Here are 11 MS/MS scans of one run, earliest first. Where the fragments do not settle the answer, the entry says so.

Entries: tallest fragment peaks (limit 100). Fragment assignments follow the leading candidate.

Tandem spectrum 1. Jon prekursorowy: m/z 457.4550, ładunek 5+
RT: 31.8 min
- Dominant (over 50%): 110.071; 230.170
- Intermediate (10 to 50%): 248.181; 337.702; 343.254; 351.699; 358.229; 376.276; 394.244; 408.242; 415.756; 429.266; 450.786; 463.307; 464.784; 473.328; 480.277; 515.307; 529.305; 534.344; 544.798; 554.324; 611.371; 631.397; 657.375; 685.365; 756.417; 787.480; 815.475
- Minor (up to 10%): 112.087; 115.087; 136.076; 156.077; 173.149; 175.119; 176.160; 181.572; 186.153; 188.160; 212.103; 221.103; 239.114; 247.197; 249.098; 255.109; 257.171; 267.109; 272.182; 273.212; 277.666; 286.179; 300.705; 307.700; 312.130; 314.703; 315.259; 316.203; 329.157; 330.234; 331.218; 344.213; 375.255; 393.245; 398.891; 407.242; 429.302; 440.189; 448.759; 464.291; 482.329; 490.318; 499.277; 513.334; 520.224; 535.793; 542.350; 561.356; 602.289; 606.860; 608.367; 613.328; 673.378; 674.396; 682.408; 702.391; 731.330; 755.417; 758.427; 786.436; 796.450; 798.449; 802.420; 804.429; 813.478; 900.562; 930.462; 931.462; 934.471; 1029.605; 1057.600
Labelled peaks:
mz,ion
376.28,y1 +K(+229.16)
463.31,y2 +S
534.34,y3 +A
631.40,y4 +P
316.20,y4^2+
480.28,y7^2+ +GDR
544.80,y8^2+ +E
613.33,y9^2+ +H
358.23,b1 +(+229.16)-Q
286.18,b3^2+ +RG
702.39,b4 +M
351.70,b4^2+
815.48,b5 +I
408.24,b5^2+
464.78,b6^2+ +I
1057.60,b7 +E
529.31,b7^2+
398.89,b8^3+ +H
535.79,y8-H2O^2+
554.32,b3-NH3
277.67,b3-NH3^2+
685.37,b4-NH3
798.45,b5-NH3
330.23,a1
674.40,a4
787.48,a5
1029.61,a7
239.11,internal EH-CO
249.10,internal EH-H2O
267.11,internal EH
329.16,internal GDR
110.07,imm H
112.09,imm R-NH3
230.17,intact tag
Putative peptide: (+229.16)-QRGMIIEHEGDRPASK(+229.16) picked at isotope +1
Match confidence: high, 99%
Formula: C91[13C]8H166N28[15N]2O29S | Monoisotopic mass: 2281.2367 Da | Observed mass: 2282.239 Da (M+1 peak)

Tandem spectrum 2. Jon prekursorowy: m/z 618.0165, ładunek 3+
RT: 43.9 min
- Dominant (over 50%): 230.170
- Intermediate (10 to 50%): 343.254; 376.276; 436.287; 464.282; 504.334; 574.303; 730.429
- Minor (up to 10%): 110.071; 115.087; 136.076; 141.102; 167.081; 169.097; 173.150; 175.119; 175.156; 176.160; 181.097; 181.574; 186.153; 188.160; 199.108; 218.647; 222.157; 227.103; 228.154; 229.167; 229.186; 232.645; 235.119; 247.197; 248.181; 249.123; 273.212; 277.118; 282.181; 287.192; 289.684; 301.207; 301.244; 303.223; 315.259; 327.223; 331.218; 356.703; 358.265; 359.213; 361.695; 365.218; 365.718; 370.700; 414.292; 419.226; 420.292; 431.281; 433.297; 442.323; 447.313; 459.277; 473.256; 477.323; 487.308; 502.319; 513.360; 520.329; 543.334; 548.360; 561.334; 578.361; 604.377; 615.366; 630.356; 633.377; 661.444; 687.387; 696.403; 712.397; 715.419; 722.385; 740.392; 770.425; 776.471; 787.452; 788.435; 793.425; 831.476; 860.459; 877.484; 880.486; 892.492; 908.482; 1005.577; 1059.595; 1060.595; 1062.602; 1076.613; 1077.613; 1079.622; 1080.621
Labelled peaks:
mz,ion
376.28,y1 +K(+229.16)
504.33,y2 +Q
633.38,y3 +E
730.43,y4 +P
365.72,y4^2+
831.48,y5 +T
327.22,b1 +(+229.16)-P
464.28,b2 +H
232.65,b2^2+
740.39,b4 +P(+15.99)Y
370.70,b4^2+
419.23,b5^2+ +P
908.48,b6 +A
358.27,y1-H2O
487.31,y2-NH3
615.37,y3-H2O
722.39,b4-H2O
361.70,b4-H2O^2+
436.29,a2
712.40,a4
880.49,a6
282.18,internal PAL
110.07,imm H
136.08,imm Y
230.17,intact tag
Putative peptide: (+229.16)-PHP(+15.99)YPALTPEQK(+229.16)
Match confidence: low, 60%
Observed mass: 1851.028 Da

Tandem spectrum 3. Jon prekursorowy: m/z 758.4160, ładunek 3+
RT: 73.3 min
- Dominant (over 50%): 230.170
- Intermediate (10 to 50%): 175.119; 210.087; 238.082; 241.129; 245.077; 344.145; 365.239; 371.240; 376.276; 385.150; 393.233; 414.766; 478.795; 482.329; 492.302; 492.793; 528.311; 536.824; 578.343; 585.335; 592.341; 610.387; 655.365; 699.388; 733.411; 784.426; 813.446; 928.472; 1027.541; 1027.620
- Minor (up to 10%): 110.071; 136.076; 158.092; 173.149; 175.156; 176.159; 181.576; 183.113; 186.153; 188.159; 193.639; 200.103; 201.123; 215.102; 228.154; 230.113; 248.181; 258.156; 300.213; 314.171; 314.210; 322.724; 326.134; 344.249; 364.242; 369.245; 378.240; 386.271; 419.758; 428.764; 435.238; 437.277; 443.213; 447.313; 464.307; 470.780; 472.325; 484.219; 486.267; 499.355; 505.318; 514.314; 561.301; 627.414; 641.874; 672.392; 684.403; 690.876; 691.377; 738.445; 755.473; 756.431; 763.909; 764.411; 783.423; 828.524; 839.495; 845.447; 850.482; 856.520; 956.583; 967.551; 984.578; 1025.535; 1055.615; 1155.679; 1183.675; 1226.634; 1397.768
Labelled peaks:
mz,ion
175.12,y1 +R
386.27,b1 +(+229.16)-R
193.64,b1^2+
499.36,b2 +L
627.41,b3 +Q
314.21,b3^2+
755.47,b4 +Q
378.24,b4^2+
856.52,b5 +T
428.76,b5^2+
984.58,b6 +Q
492.79,b6^2+
1055.62,b7 +A
528.31,b7^2+
1183.68,b8 +Q
592.34,b8^2+
641.87,b9^2+ +V
158.09,y1-NH3
482.33,b2-NH3
610.39,b3-NH3
738.45,b4-NH3
839.50,b5-NH3
419.76,b5-H2O^2+
967.55,b6-NH3
828.52,a5
956.58,a6
1027.62,a7
1155.68,a8
314.17,internal VVD
443.21,internal EVVD
230.17,intact tag
Putative peptide: (+229.16)-RLQQTQAQVEEVVDIMR picked at isotope +1
Match confidence: high, 99%
Formula: C93[13C]4H167N28[15N]O31S | Monoisotopic mass: 2271.2208 Da | From protein: Vesicle-associated membrane protein 1 (Vamp1, Q62442) | Observed mass: 2272.226 Da (M+1 peak)

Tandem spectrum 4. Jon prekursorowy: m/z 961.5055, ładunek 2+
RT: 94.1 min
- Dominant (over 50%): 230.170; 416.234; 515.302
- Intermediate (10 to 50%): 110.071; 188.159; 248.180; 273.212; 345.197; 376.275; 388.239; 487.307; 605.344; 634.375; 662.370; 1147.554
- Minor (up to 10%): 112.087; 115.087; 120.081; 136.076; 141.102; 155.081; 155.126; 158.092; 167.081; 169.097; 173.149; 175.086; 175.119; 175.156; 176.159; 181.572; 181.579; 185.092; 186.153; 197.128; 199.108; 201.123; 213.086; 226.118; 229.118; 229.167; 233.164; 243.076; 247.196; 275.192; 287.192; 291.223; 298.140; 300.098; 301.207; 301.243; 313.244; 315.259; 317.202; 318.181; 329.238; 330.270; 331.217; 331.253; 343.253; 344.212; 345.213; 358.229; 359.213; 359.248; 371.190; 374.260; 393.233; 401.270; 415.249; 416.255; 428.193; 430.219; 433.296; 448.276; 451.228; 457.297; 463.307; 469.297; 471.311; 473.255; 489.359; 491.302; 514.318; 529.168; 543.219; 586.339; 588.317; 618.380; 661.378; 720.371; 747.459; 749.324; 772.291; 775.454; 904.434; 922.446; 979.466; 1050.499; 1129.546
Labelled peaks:
mz,ion
376.28,y1 +K(+229.16)
491.30,y2 +D
605.34,y3 +N
720.37,y4 +D
922.45,y5 +W(+15.99)
979.47,y6 +G
1050.50,y7 +A
1147.55,y8 +P
345.20,b1 +(+229.16)-D
416.23,b2 +A
515.30,b3 +V
662.37,b4 +F
775.45,b5 +I
359.25,y1-NH3
588.32,y3-NH3
904.43,y5-H2O
1129.55,y8-H2O
317.20,a1
388.24,a2
487.31,a3
634.38,a4
747.46,a5
141.10,internal PA-CO
169.10,internal PA
226.12,internal PAG
318.18,internal AVF
428.19,internal PAGW(+15.99)
543.22,internal PAGW(+15.99)D
120.08,imm F
230.17,intact tag
Putative peptide: (+229.16)-DAVFIPAGW(+15.99)DNDK(+229.16)
Match confidence: fairly high, 90%
Formula: C82[13C]8H134N18[15N]2O26 | Monoisotopic mass: 1920.9987 Da | Precursor mass error: -1.2 ppm | From protein: Cytoplasmic dynein 1 light intermediate chain 1 (Dync1li1, Q8R1Q8) | Observed mass: 1920.996 Da

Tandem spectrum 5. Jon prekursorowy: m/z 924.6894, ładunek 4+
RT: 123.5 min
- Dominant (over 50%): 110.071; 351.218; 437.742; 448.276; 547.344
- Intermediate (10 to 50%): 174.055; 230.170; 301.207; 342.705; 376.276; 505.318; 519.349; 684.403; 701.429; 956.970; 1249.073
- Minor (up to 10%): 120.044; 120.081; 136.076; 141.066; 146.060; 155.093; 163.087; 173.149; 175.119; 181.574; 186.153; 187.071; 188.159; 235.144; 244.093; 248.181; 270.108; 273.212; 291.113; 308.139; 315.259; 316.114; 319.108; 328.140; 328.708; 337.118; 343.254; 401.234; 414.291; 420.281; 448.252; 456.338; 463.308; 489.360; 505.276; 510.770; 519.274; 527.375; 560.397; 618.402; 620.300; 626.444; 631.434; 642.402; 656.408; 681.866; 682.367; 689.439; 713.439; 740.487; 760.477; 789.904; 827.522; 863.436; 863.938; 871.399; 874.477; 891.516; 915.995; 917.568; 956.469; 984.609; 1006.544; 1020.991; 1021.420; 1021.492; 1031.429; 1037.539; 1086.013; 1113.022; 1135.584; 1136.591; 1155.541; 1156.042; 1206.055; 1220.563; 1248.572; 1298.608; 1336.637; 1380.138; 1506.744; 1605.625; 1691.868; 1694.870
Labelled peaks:
mz,ion
376.28,y1 +K(+229.16)
505.32,y2 +E
618.40,y3 +L
689.44,y4 +A
760.48,y5 +A
891.52,y6 +M
1006.54,y7 +D
1135.58,y8 +E
681.87,y10^2+ +AR
789.90,y12^2+ +SE
863.44,y13^2+ +F
956.47,y15^2+ +GE
1020.99,y16^2+ +E
301.21,b1 +(+229.16)-A
448.28,b2 +F
547.34,b3 +V
684.40,b4 +H
342.71,b4^2+
874.48,b5 +W(+3.99)
437.74,b5^2+
1037.54,b6 +Y
519.27,b6^2+
273.21,a1
420.28,a2
519.35,a3
656.41,a4
187.07,internal GE
244.09,internal GEG
316.11,internal EEG
328.14,internal HW(+3.99)
110.07,imm H
120.08,imm F
136.08,imm Y
230.17,intact tag
682.37,y10^2+ isotope
863.94,y13^2+ isotope
956.97,y15^2+ isotope
1021.49,y16^2+ isotope
1136.59,y8 isotope
Putative peptide: (+229.16)-AFVHW(+3.99)YVGEGM(+15.99)EEGEFSEAREDMAALEK(+229.16)
Match confidence: fairly high, 90%
Formula: C157[13C]8H245N37[15N]2O53S2 | Monoisotopic mass: 3694.7325 Da | Precursor mass error: -1.1 ppm | Observed mass: 3694.728 Da

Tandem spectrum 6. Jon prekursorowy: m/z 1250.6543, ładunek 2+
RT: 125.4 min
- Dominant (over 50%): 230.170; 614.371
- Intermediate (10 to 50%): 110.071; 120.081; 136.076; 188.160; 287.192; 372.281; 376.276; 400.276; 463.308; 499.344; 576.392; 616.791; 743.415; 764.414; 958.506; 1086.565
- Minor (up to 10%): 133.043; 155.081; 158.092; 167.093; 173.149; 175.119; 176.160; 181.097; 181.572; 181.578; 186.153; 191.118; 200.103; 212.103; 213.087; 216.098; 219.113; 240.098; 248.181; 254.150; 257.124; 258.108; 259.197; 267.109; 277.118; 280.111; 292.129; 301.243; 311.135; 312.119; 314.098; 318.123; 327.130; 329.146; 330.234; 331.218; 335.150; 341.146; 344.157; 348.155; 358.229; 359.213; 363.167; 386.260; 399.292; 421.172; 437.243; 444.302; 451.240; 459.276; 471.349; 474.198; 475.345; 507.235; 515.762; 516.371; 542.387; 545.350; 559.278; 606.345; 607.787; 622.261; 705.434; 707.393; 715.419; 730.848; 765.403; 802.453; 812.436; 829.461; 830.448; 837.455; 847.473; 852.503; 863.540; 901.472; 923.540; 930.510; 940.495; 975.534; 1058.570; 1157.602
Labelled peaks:
mz,ion
376.28,y1 +K(+229.16)
463.31,y2 +S
576.39,y3 +I
705.43,y4 +E
852.50,y5 +F
923.54,y6 +A
287.19,b1 +(+229.16)-G
400.28,b2 +I
499.34,b3 +V
614.37,b4 +D
743.42,b5 +Q(+0.98)
830.45,b6 +S
958.51,b7 +Q
1086.57,b8 +Q
1157.60,b9 +A
812.44,b6-H2O
940.50,b7-H2O
259.20,a1
372.28,a2
471.35,a3
715.42,a5
802.45,a6
930.51,a7
1058.57,a8
191.12,internal AF-CO
200.10,internal QA
216.10,internal SQ
219.11,internal AF
240.10,internal QE-H2O
257.12,internal QQ
258.11,internal QE
277.12,internal FE
292.13,internal YQ
311.14,internal QEA-H2O
329.15,internal QEA
344.16,internal SQQ
348.16,internal EAF
363.17,internal QAY
421.17,internal YQE
120.08,imm F
136.08,imm Y
230.17,intact tag
Putative peptide: (+229.16)-GIVDQ(+0.98)SQQAYQEAFEISK(+229.16)
Match confidence: high, 99%
Formula: C105[13C]8H176N24[15N]2O37 | Monoisotopic mass: 2499.2899 Da | Precursor mass error: +1.7 ppm | From protein: 14-3-3 protein zeta/delta (Ywhaz, P63101) | Observed mass: 2499.294 Da

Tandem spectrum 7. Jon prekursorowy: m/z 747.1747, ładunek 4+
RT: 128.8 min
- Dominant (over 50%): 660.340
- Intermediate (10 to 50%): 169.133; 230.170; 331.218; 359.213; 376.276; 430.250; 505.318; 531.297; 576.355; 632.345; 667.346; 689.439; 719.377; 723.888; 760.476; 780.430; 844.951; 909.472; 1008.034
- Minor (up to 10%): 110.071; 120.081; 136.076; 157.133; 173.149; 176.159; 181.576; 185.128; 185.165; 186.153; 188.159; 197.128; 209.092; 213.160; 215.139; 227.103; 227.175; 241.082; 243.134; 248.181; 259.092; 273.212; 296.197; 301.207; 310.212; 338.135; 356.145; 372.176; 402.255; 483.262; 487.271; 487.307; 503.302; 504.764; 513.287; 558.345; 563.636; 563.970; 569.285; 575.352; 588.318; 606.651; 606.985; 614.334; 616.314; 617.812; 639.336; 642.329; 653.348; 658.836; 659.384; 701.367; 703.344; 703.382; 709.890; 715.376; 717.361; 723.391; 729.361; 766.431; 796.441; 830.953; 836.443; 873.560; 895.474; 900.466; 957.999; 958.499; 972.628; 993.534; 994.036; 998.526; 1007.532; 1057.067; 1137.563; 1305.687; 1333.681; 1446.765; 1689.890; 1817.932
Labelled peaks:
mz,ion
376.28,y1 +K(+229.16)
505.32,y2 +E
576.36,y3 +A
689.44,y4 +L
760.48,y5 +A
873.56,y6 +L
972.63,y7 +V
301.21,b1 +(+229.16)-A
659.38,b3 +W(+15.99)R
796.44,b4 +H
504.76,b6^2+ +PD
1137.56,b7 +E
569.29,b7^2+
617.81,b8^2+ +P
1333.68,b9 +V
667.35,b9^2+
1446.77,b10 +L
723.89,b10^2+
780.43,b11^2+ +L
844.95,b12^2+ +E
563.64,b12^3+
1817.93,b13 +E
909.47,b13^2+
606.65,b13^3+
958.00,b14^2+ +P
1007.53,b15^2+ +V
1057.07,b16^2+ +V
487.31,y2-H2O
558.35,y3-H2O
658.84,b9-NH3^2+
715.38,b10-NH3^2+
836.44,b12-NH3^2+
900.47,b13-H2O^2+
998.53,b15-H2O^2+
273.21,a1
1305.69,a9
157.13,internal LA-CO
169.13,internal PV-CO
185.13,internal LA
185.17,internal VL-CO
197.13,internal PV
209.09,internal EP-H2O
213.16,internal VL
215.14,internal LE-CO
227.10,internal EP
227.18,internal LL
241.08,internal EE-H2O
243.13,internal LE
259.09,internal EE
296.20,internal PVV
310.21,internal PVL
338.14,internal EEP-H2O
356.15,internal EEP
372.18,internal LEE
110.07,imm H
230.17,intact tag
563.97,b12^3+ isotope
606.99,b13^3+ isotope
958.50,b14^2+ isotope
1008.03,b15^2+ isotope
Putative peptide: (+229.16)-AW(+15.99)RHPDEPVLLEEPVVLALAEK(+229.16)
Match confidence: medium, 70%
Observed mass: 2984.670 Da

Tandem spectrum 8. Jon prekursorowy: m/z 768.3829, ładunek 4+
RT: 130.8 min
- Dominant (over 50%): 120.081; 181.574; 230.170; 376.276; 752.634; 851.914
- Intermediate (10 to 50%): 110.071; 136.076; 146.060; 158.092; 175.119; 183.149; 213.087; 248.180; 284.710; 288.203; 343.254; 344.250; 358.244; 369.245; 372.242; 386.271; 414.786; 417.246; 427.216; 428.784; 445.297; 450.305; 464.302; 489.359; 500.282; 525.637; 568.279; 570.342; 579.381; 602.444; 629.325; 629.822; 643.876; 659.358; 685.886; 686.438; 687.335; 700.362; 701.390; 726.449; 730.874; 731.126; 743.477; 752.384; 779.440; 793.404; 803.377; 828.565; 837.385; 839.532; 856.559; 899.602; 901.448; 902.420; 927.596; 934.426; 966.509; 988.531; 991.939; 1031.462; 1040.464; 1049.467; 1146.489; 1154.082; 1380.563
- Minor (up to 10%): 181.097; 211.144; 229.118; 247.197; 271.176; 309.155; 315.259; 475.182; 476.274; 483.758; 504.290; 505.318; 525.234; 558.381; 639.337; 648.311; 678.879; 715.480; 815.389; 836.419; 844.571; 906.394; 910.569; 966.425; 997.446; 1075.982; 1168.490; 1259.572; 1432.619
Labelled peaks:
mz,ion
175.12,y1 +R
288.20,y2 +L
417.25,y3 +E
966.43,y8
386.27,b1 +(+229.16)-R
743.48,b4 +PLF
372.24,b4^2+
856.56,b5 +L
428.78,b5^2+
927.60,b6 +A
464.30,b6^2+
570.34,b8^2+ +PD
643.88,b9^2+ +F
701.39,b10^2+ +D
779.44,b11^2+ +R
988.53,b14^2+ +W(+3.99)LD
659.36,b14^3+
1154.08,b17^2+ +ESD
793.40,b18^3+ +A
836.42,b19^3+ +E
158.09,y1-NH3
271.18,y2-NH3
500.28,y4-CH4SO
629.33,y5-CH4SO
700.36,y6-CH4SO
815.39,y7-CH4SO
902.42,y8-CH4SO
1031.46,y9-CH4SO
1146.49,y10-CH4SO
1259.57,y11-CH4SO
579.38,b3-NH3
726.45,b4-NH3
839.53,b5-NH3
910.57,b6-NH3
715.48,a4
828.57,a5
899.60,a6
752.38,precursor-CH4SO^4+
475.18,internal PDFD
120.08,imm F
230.17,intact tag
752.63,precursor-CH4SO^4+ isotope
Putative peptide: (+229.16)-RPLFLAPDFDRW(+3.99)LDESDAEM(+15.99)ELR
Match confidence: fairly high, 85%
Formula: C133[13C]4H209N34[15N]O43S | Monoisotopic mass: 3069.5069 Da | Precursor mass error: -1.4 ppm | From protein: Very-long-chain (3R)-3-hydroxyacyl-CoA dehydratase 3 (Hacd3, Q8K2C9) | Observed mass: 3069.502 Da

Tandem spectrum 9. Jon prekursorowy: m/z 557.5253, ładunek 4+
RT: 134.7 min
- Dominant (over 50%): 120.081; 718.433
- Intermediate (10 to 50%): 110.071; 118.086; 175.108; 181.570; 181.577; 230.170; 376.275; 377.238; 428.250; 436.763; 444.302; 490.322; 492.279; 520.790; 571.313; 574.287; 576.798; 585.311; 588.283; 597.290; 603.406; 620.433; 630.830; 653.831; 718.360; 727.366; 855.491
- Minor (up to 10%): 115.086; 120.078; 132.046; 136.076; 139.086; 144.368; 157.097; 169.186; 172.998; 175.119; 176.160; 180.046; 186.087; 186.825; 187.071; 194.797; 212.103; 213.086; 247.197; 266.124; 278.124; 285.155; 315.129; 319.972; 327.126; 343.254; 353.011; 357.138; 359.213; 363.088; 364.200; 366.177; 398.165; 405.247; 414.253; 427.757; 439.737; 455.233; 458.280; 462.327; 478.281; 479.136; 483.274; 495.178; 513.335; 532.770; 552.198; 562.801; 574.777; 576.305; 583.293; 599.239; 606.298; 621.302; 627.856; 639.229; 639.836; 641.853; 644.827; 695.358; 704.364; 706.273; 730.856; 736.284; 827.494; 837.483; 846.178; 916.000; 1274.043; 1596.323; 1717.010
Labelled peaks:
mz,ion
118.09,y1 +V
175.11,y2 +G
377.24,b1 +(+229.16)-F
490.32,b2 +L
603.41,b3 +L
718.43,b4 +D
855.49,b5 +H
428.25,b5^2+
492.28,b6^2+ +Q
520.79,b7^2+ +G
597.29,b8^2+ +E(+23.96)
653.83,b9^2+ +L
727.37,b10^2+ +F
157.10,y2-H2O
285.16,y3-H2O
837.48,b5-H2O
483.27,b6-H2O^2+
588.28,b8-H2O^2+
644.83,b9-H2O^2+
718.36,b10-H2O^2+
462.33,a2
827.49,a5
186.09,internal QG
187.07,internal DA
266.12,internal HQ
315.13,internal DAQ
366.18,internal LDH
110.07,imm H
120.08,imm F
230.17,intact tag
Putative peptide: (+229.16)-FLLDHQGELFPSTDAQGV + an aluminium ion in place of three protons (+23.958 Da) (site open)
Match confidence: fairly high, 90%
From protein: Rho GTPase-activating protein 1 (Arhgap1, Q5FWK3) | Observed mass: 2226.072 Da

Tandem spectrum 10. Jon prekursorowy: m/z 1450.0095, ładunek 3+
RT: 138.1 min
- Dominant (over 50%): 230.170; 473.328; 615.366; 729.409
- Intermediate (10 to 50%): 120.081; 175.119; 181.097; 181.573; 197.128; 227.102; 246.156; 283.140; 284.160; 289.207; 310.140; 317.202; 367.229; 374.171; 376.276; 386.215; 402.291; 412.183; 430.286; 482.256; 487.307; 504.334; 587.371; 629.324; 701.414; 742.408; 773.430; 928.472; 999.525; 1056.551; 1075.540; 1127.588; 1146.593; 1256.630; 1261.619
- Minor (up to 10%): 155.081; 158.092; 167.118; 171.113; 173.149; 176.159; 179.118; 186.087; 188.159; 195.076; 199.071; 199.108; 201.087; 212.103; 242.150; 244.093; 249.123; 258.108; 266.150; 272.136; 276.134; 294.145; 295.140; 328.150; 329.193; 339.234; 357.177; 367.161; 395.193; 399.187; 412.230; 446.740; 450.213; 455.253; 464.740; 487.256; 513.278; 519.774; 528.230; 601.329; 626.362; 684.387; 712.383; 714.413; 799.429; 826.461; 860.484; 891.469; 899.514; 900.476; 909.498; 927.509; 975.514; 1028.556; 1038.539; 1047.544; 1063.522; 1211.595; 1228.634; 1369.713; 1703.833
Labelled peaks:
mz,ion
376.28,y1 +K(+229.16)
473.33,y2 +P
587.37,y3 +N
860.48,y5 +C(+57.02)I
975.51,y6 +D
367.23,b1 +(+229.16)-H
482.26,b2 +D
629.32,b3 +F
742.41,b4 +I
799.43,b5 +G
928.47,b6 +E
464.74,b6^2+
1075.54,b7 +F
339.23,a1
601.33,a3
714.41,a4
900.48,a6
1047.54,a7
283.14,internal ANP
412.18,internal PGQE
120.08,imm F
230.17,intact tag
Putative peptide: (+229.16)-HDFIGEFTSTFQEMQEGTANPGQEM(+15.99)QWDC(+57.02)INPK(+229.16) picked at isotope +1
Match confidence: very low, 35%
Other contenders: (+229.16)-HDFIGEFTSTFQEM(+15.99)QEGTANPGQEMQWDC(+57.02)INPK(+229.16) picked at isotope +1, very low, 30%; (+229.16)-HDFIGEFTSTFQEMQEGTANP(+15.99)GQEMQWDC(+57.02)INPK(+229.16) picked at isotope +1, very low, 15%; (+229.16)-HDFIGEFTSTFQEMQEGTANPGQEMQW(+15.99)DC(+57.02)INPK(+229.16) picked at isotope +1, very low, 10%
The fragments leave the site open.
From protein: Copine-6 (Cpne6, Q9Z140) | Observed mass: 4347.007 Da (M+1 peak)

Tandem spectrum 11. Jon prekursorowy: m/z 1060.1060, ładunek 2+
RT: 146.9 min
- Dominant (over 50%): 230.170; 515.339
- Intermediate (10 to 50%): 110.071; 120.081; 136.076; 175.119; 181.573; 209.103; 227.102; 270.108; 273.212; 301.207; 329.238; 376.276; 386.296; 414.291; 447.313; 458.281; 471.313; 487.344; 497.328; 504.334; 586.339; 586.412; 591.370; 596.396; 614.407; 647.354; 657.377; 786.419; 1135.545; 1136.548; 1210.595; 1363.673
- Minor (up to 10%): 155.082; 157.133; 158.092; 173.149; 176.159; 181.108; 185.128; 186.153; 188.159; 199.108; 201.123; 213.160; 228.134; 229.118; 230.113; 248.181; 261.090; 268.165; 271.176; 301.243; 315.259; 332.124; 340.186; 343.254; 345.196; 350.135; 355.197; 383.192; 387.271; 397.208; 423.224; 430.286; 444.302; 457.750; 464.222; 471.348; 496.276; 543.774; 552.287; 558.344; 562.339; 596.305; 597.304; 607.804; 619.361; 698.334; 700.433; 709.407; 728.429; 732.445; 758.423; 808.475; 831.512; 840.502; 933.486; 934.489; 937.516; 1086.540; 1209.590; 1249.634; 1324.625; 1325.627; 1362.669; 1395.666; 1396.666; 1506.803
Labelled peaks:
mz,ion
376.28,y1 +K(+229.16)
447.31,y2 +A
562.34,y3 +D
709.41,y4 +F
808.48,y5 +V
937.52,y6 +Q(+0.98)
301.21,b1 +(+229.16)-A
414.29,b2 +L
515.34,b3 +T
614.41,b4 +V
840.50,b6 +PE
430.29,y2-NH3
497.33,b3-H2O
596.40,b4-H2O
273.21,a1
386.30,a2
487.34,a3
586.41,a4
340.19,internal PEL
698.33,internal PELTQQ(+0.98)
120.08,imm F
230.17,intact tag
Putative peptide: (+229.16)-ALTVPELTQQ(+0.98)VFDAK(+229.16)
Match confidence: fairly high, 90%
Other contenders: (+229.16)-ALTVPELTQ(+0.98)QVFDAK(+229.16), very low, 5%
The fragments leave the site open.
Formula: C91[13C]8H161N19[15N]2O29 | Monoisotopic mass: 2118.1978 Da | Precursor mass error: -0.2 ppm | From protein: Tubulin beta-5 chain (Tubb5, P99024) | Observed mass: 2118.197 Da

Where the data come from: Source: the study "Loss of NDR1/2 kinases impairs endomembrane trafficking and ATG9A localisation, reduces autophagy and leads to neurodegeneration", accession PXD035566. This sample is of Mus musculus origin. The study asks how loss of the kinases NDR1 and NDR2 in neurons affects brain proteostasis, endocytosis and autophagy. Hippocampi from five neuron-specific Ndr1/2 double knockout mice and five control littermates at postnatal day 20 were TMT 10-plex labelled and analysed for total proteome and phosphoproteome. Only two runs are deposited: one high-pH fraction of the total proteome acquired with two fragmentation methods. Peptides were generated by digestion with trypsin. Mass spectrometer: Orbitrap Eclipse. Fragmentation method: HCD.